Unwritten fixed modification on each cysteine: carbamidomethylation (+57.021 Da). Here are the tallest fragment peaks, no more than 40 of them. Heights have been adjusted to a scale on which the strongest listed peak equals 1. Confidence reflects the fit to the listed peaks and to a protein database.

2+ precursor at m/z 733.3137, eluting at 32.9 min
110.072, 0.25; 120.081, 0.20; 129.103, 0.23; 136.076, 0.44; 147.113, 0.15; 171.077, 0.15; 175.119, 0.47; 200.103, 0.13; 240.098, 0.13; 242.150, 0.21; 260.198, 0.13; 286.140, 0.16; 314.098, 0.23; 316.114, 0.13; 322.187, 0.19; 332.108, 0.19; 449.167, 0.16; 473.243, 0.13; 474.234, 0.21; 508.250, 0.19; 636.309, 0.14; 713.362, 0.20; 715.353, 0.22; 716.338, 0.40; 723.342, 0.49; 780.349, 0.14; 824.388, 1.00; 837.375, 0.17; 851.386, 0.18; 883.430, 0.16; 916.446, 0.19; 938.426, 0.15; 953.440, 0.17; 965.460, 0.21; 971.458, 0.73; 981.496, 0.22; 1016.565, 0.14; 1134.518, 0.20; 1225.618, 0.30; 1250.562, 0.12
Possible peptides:
* ESDYFTSQGEFR (confidence 99%)
Mods: none | Chemical formula: C64H88N16O24 | Source protein: Dolichyl-diphosphooligosaccharide--protein glycosyltransferase subunit STT3B (STT3B, A5D7G6) | Protein positions: 688-699 | Taxon: Bos taurus | Neutral mass: 1464.613 Da | Order not shown by the fragments: E1-D3, G9-E10
Ion assignments: 824.388 [y7], 971.458 [y8], 723.342 [y6], 175.119 [y1], 136.076 [Imm-Y], 314.098 [b3-H2O], 1134.518 [y9], 120.081 [Imm-F], 332.108 [b3], 508.250 [y4], 322.187 [y2], 953.440 [y8-H2O], 636.309 [y5]

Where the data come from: Origin (species): Bos taurus. Conditions of this sample: strain: Holstein; material: rumen epithelium. Digestion was done with trypsin. Fragmentation: HCD; instrument: Q Exactive HF.